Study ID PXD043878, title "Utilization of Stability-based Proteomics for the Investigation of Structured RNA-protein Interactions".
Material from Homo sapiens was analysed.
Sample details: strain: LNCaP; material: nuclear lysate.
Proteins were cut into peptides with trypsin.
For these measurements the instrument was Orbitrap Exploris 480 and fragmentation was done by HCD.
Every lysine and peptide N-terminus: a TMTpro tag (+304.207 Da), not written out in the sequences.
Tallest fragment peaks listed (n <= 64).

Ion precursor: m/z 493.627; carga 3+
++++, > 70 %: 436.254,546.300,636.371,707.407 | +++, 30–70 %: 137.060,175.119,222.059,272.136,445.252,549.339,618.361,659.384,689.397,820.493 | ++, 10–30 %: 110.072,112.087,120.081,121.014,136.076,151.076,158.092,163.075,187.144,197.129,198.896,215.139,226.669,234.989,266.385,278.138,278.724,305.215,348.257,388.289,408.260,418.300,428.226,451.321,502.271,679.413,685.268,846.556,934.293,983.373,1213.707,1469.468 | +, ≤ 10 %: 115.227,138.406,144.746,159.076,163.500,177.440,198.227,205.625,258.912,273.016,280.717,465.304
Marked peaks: 112.087 [imm R-NH3] | 158.092 [y1-NH3] | 159.076 [int. SA] | 175.119 [y1] | 187.144 [int. LT-CO] | 197.129 [int. LT-H2O] | 215.139 [int. LT] | 272.136 [y2-NH3] | 305.215 [tag ion] | 408.260 [a1] | 428.226 [y4-NH3] | 436.254 [b1] | 445.252 [y4] | 546.300 [y5] | 549.339 [b2] | 618.361 [b3-H2O] | 636.371 [b3] | 659.384 [y6] | 679.413 [a4] | 689.397 [b4-H2O] | 707.407 [b4] | 820.493 [b5]
Rank 1: MLSALLTGVNR 99%
Molecular formula: C58[13C]7H116N16[15N]2O18S
Monoisotopic mass: 1477.8611 Da
Explained intensity: 61%
Bond coverage: 8 of 10
From protein: CCAAT/enhancer-binding protein zeta (CEBPZ, Q03701)
Order not fixed by the main ion series: G8-N10